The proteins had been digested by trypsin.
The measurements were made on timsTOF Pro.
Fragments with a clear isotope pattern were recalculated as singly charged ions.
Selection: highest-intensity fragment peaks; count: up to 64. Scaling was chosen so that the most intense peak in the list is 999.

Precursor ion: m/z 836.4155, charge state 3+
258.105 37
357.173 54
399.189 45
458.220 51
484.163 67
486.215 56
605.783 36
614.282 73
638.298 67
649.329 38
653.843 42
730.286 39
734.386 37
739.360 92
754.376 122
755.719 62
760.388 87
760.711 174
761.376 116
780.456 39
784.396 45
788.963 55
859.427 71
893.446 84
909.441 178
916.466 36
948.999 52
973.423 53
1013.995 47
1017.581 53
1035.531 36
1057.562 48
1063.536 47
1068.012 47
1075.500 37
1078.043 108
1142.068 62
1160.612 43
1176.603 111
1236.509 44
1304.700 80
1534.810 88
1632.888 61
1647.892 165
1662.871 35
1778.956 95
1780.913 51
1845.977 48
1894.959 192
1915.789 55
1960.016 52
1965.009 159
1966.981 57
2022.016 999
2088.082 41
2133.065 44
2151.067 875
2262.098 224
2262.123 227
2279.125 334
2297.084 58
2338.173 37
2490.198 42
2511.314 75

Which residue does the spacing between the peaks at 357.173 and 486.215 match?
The observed gap, 129.042, agrees with the residue mass of glutamate (E), 129.043.

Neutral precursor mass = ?
Neutral mass: 2506.225 Da; formula: (m/z − 1.00728) × 3.

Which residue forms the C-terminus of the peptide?
R, arginine.

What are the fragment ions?
2022.02: y18
2151.07: y19
2279.13: y20
2262.10: y20-17
909.44: y7
1647.89: y14
1965.01: y17
1176.60: y10
1778.96: y15
1534.81: y13
1304.70: y11
614.28: b6
486.22: b4
357.17: b3
973.42: b9
458.22: a4
2133.07: y19-18
649.33: y5

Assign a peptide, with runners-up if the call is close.
DIQEGADMLMVKPGLPYLDM[Oxidation]VR
ID confidence: 99%
Other possibilities: -

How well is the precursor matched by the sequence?
The calculated m/z equals 836.4163; accordingly, the error equals -0.9 ppm.

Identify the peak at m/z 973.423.
The peak at m/z 973.423 belongs to b9, i.e. the first 9 residues (DIQEGADML), charge 1+.

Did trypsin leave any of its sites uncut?
No, none.

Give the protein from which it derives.
Delta-aminolevulinic acid dehydratase (Alad, P10518), residues 241 to 262.